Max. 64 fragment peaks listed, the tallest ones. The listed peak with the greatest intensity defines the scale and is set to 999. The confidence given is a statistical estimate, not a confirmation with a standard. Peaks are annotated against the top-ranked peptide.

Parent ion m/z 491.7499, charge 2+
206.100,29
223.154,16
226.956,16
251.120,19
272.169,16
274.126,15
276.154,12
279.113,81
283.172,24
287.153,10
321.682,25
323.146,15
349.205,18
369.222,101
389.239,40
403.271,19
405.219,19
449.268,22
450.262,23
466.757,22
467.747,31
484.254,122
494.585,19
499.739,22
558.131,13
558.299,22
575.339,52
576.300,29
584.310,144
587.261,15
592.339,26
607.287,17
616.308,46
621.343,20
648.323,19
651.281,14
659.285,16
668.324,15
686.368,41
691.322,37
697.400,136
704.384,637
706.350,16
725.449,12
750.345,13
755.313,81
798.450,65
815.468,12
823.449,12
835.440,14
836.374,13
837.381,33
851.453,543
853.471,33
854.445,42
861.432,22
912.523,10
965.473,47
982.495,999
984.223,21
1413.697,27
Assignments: 276.154 (y(2)+ +EK), 389.239 (y(3)+ +L), 575.339 (y(4)+ +K[+58.0055]), 704.384 (y(5)+ +E), 851.453 (y(6)+ +F), 279.113 (b(2)+ +MF), 836.374 (b(6)+), 686.368 (y(5)-H2O+), 251.120 (a(2)+), 982.495 (parent+), 576.300 (int(FEK[+58.0055]L))
Assignment: MFEK[+58.0055]LEK
Est. probability: 0.75
Not ruled out: -
Measured neutral mass: 981.485 Da

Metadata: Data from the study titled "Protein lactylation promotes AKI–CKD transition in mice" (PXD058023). Species sampled: Mus musculus. The sample: material: kidney. Digestion protease: trypsin. Instrument of acquisition: timsTOF Pro. Processing: isotope clusters collapsed and converted to charge 1; other peaks left as measured.